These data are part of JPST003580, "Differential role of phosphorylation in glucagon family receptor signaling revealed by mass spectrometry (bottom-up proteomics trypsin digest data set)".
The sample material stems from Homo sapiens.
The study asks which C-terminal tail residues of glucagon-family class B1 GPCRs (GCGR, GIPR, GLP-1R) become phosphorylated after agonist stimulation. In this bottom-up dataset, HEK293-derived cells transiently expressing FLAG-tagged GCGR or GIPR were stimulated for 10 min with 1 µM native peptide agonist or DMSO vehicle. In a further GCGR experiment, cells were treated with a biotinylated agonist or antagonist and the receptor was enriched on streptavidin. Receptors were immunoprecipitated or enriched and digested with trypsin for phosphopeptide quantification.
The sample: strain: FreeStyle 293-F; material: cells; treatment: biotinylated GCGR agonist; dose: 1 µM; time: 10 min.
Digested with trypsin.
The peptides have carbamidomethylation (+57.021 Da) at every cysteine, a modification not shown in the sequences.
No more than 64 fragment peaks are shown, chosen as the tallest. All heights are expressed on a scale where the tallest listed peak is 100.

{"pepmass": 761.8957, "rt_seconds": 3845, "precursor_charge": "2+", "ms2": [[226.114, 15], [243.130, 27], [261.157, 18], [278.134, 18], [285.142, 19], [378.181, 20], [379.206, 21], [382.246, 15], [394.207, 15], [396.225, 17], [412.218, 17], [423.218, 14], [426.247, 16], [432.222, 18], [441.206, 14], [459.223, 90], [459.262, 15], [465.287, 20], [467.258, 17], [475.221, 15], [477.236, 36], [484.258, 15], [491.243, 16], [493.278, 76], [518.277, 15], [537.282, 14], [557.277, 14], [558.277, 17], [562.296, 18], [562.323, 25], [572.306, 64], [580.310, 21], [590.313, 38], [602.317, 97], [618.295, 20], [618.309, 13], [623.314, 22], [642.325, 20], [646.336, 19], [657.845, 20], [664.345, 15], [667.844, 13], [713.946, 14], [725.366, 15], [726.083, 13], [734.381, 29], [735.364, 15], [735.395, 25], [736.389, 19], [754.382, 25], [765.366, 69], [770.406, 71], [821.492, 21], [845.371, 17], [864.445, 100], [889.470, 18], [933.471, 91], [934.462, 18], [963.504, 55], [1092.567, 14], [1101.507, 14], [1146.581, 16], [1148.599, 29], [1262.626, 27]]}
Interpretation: FLNGQVVFEAWGR (99%)
Mods: none; Chemical formula: C72H103N19O18; Calculated monoisotopic mass: 1521.7728 Da; Matched intensity: 23%; Bonds covered: 7 of 12; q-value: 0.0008; Protein match: Divergent protein kinase domain 2A (DIPK2A, Q8NDZ4); Location: 67-79
Assigned peaks:
261.16  b2+
432.22  b4+
537.28  y9-H2O++
618.30  y5+
623.31  y11-NH3++
642.33  b6-NH3+
765.37  y6+
864.45  y7+
963.50  y8+
1148.60  y10+
1262.63  y11+